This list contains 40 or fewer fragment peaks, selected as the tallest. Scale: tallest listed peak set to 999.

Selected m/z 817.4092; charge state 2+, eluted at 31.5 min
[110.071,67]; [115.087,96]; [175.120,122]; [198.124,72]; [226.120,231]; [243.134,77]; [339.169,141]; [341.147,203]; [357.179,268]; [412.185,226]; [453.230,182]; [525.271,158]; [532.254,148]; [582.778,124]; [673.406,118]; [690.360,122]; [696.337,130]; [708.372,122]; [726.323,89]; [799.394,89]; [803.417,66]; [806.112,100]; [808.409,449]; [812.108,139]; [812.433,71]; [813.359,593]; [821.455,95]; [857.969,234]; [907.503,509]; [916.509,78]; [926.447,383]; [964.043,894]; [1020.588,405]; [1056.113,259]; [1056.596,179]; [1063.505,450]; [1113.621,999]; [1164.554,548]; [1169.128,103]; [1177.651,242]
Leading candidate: no reliable match

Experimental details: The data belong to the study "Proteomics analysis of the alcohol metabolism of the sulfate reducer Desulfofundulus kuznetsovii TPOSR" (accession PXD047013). Organism(s): Desulfofundulus sp. TPOSR. Conditions of this sample: strain: TPOSR (DSM 110707); genome: GCF_011393055.1; material: cells; treatment: lactate (20 mM) as electron donor; time: mid-exponential phase. Proteins were subjected to digestion with trypsin. MS instrument: Orbitrap Exploris 480 | fragmentation: HCD.